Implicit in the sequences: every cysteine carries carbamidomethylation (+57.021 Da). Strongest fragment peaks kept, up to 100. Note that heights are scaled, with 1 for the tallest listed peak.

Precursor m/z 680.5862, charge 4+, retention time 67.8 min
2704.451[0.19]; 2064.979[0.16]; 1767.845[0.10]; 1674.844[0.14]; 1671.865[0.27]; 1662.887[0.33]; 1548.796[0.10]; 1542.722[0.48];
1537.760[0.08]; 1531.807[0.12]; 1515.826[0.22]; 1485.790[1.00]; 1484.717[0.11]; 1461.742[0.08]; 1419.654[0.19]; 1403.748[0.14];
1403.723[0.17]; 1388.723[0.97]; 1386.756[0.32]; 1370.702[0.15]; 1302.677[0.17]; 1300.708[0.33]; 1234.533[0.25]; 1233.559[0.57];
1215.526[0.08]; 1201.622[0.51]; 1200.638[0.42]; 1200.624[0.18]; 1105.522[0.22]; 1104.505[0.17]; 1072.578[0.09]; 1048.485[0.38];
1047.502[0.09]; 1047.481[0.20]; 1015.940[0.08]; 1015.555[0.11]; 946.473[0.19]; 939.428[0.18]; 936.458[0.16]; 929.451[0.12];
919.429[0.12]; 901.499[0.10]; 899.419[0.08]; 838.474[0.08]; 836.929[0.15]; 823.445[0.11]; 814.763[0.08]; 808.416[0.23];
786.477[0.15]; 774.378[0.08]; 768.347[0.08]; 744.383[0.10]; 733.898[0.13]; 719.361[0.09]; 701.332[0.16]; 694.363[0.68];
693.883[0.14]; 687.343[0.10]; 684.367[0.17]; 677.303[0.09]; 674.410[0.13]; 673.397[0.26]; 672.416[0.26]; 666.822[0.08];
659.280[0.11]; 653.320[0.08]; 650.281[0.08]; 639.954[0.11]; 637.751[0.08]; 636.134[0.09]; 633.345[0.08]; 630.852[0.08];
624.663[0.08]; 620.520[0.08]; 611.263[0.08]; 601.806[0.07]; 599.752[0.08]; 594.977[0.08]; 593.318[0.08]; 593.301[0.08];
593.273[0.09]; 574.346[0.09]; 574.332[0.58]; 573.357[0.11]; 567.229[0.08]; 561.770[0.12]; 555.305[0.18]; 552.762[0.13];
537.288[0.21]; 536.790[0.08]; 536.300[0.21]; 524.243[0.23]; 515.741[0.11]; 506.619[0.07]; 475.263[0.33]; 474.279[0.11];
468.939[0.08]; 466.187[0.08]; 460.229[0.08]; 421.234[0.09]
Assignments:
475.263: y4
574.332: y5
673.397: y6
786.477: y7
901.499: y8
1015.555: y9
1072.578: y10
536.790: y10^2
1201.622: y11
1300.708: y12
694.363: y13^2
808.416: y15^2
836.929: y16^2
659.280: b6
919.429: b8
1047.481: b9
524.243: b9^2
1104.505: b10
552.762: b10^2
1233.559: b11
666.822: b12^2
1419.654: b13
1370.702: y13-NH3
515.741: b9-NH3^2
1215.526: b11-H2O
701.332: b13-H2O^2
Matches:
- YDSVHGIFQGEVSVEGNDLVVN[+0.9840]GKR - 95%
Formula: C118H183N33O41
Precursor mass error: -3.4 ppm
Explained intensity: 33%
Taxon: Chryseobacterium nematophagum
Observed mass: 2718.316 Da
Residues the ladder does not order: Y1-G6, I7-F8, N22-R25

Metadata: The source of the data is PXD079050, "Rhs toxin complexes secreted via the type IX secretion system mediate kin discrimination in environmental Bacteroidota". Biological source: Chryseobacterium nematophagum. The sample: material: culture supernatant (secreted proteins); time: overnight culture; extract: TCA precipitation. Peptides were generated by digestion with trypsin. Mass spectrometer used: timsTOF HT.